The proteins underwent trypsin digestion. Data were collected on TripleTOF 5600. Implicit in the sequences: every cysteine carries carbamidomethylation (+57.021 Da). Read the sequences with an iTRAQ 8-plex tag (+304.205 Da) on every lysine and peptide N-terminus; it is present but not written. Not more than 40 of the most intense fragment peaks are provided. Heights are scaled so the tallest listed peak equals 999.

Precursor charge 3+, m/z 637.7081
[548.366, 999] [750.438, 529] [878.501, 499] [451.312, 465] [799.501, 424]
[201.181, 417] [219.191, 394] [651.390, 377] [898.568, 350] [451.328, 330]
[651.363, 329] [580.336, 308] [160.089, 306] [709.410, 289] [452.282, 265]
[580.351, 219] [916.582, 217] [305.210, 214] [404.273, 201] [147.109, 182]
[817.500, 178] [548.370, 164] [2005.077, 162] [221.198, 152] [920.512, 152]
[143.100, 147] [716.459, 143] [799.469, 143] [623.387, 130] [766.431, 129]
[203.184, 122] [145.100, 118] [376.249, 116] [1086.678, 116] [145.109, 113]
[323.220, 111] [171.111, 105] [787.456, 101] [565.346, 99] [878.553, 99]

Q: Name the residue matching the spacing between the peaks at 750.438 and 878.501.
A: Observed 128.063, residue mass 128.059, matched to glutamine (Q).

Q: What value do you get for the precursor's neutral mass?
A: Subtract 1.00728 from the m/z and multiply the result by 3: 1910.102 Da.

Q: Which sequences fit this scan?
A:
1. FQAVQISGLDPK: 0.99

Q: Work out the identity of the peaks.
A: {"cleaved tag": 305.210, "y1": 451.312, "b1": 452.282, "y2": 548.370, "b2": 580.336, "a3": 623.387, "b3": 651.390, "b4": 750.438, "b5": 878.501}